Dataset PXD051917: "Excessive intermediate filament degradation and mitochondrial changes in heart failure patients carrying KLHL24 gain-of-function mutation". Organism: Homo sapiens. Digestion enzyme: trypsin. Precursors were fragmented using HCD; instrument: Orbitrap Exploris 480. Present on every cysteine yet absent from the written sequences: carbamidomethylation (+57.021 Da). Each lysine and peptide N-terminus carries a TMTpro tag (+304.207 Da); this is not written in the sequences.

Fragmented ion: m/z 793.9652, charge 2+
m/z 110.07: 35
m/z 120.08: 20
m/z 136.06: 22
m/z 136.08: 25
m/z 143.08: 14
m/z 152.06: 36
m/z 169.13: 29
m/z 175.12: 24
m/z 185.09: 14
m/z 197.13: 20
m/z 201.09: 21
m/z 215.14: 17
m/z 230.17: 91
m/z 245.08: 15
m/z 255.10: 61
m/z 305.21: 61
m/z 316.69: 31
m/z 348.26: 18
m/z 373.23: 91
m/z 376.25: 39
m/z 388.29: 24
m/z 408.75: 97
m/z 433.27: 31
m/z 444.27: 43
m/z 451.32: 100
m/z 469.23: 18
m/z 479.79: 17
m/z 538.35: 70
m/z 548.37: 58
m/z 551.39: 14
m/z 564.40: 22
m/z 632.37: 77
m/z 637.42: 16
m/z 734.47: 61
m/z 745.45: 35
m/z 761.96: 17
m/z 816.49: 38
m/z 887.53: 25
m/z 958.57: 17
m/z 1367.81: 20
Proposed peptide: AWNTM(+15.99)VLK
Confidence in the match: 0.90
Chemical formula: C60[13C]14H121N13[15N]4O18S
Precursor error: +0.7 ppm
Matched intensity: 17%
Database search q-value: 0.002
From protein: Glycogen phosphorylase, liver form (PYGL, P06737)
Protein positions: 797-804
Species: Homo sapiens
Residues the ladder does not order: W2-V6
Peak identities:
m/z 110.07: 35 <unknown>
m/z 120.08: 20 <unknown>
m/z 136.06: 22 <unknown>
m/z 136.08: 25 <unknown>
m/z 143.08: 14 <unknown>
m/z 152.06: 36 <unknown>
m/z 169.13: 29 <unknown>
m/z 175.12: 24 <unknown>
m/z 185.09: 14 <unknown>
m/z 197.13: 20 <unknown>
m/z 201.09: 21 <unknown>
m/z 215.14: 17 <unknown>
m/z 230.17: 91 <unknown>
m/z 245.08: 15 <unknown>
m/z 255.10: 61 <unknown>
m/z 305.21: 61 <tag ion>
m/z 316.69: 31 <unknown>
m/z 348.26: 18 <a1>
m/z 373.23: 91 <unknown>
m/z 376.25: 39 <b1>
m/z 388.29: 24 <unknown>
m/z 408.75: 97 <unknown>
m/z 433.27: 31 <unknown>
m/z 444.27: 43 <unknown>
m/z 451.32: 100 <y1>
m/z 469.23: 18 <unknown>
m/z 479.79: 17 <unknown>
m/z 538.35: 70 <unknown>
m/z 548.37: 58 <unknown>
m/z 551.39: 14 <unknown>
m/z 564.40: 22 <y2>
m/z 632.37: 77 <unknown>
m/z 637.42: 16 <unknown>
m/z 734.47: 61 <unknown>
m/z 745.45: 35 <unknown>
m/z 761.96: 17 <p-CH4SO(2+)>
m/z 816.49: 38 <unknown>
m/z 887.53: 25 <unknown>
m/z 958.57: 17 <unknown>
m/z 1367.81: 20 <unknown>